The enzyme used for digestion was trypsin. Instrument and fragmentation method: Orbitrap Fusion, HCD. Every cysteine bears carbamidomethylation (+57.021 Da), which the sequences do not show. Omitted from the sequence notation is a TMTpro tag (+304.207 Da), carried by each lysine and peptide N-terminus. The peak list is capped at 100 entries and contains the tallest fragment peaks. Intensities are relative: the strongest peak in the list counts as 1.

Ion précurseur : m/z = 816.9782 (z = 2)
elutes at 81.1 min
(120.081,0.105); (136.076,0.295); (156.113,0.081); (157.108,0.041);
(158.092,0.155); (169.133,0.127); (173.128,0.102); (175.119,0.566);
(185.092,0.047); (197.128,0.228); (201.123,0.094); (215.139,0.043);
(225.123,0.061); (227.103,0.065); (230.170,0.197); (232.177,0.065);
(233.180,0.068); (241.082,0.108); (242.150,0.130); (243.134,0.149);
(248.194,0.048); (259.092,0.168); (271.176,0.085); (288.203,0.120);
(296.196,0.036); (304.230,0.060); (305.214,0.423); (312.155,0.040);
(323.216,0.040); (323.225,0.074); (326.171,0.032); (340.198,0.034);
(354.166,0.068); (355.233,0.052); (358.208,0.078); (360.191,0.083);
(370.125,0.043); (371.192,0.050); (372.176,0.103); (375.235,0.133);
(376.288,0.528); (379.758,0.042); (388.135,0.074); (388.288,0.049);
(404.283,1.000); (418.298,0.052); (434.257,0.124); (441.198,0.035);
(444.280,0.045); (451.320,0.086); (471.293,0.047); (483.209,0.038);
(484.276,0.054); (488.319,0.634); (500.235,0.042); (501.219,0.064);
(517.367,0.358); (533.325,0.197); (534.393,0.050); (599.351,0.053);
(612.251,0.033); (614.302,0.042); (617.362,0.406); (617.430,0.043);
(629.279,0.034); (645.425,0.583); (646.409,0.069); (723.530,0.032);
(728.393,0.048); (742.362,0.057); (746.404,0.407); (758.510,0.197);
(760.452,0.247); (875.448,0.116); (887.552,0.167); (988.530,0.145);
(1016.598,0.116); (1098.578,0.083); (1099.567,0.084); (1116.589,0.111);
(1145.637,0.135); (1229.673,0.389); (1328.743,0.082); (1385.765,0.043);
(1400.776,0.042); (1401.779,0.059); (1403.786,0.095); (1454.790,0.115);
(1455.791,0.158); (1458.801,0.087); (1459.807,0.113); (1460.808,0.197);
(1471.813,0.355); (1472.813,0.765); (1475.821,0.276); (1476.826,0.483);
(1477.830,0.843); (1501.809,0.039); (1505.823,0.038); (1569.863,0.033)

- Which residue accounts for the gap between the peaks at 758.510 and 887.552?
  Subtraction gives 129.042, which matches the residue mass of glutamate (E) (129.043).

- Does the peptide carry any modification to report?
  No, there is none to report.

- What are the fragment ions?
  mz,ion
175.12,y1 +R
288.20,y2 +L
375.24,y3 +S
488.32,y4 +L
617.36,y5 +E
746.40,y6 +E
875.45,y7 +E
988.53,y8 +L
1116.59,y9 +Q
1229.67,y10 +L
404.28,b1 +V
517.37,b2 +L
645.43,b3 +Q
758.51,b4 +L
887.55,b5 +E
1016.60,b6 +E
1145.64,b7 +E
157.11,y1-H2O
158.09,y1-NH3
271.18,y2-NH3
358.21,y3-NH3
471.29,y4-NH3
599.35,y5-H2O
728.39,y6-H2O
1098.58,y9-H2O
1099.57,y9-NH3
376.29,a1
617.43,a3
173.13,LS-CO internal
201.12,LS internal
215.14,LE-CO internal
225.12,LE-H2O internal
241.08,EE-H2O internal
242.15,LQ internal
243.13,LE internal
259.09,EE internal
354.17,LEE-H2O internal
355.23,LQL internal
370.13,EEE-H2O internal
371.19,QLE internal
372.18,LEE internal
388.14,EEE internal
484.28,LQLE internal
500.24,QLEE internal
501.22,LEEE internal
305.21,cleaved tag

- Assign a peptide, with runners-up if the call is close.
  {"VLQLEEELSLR": 0.99}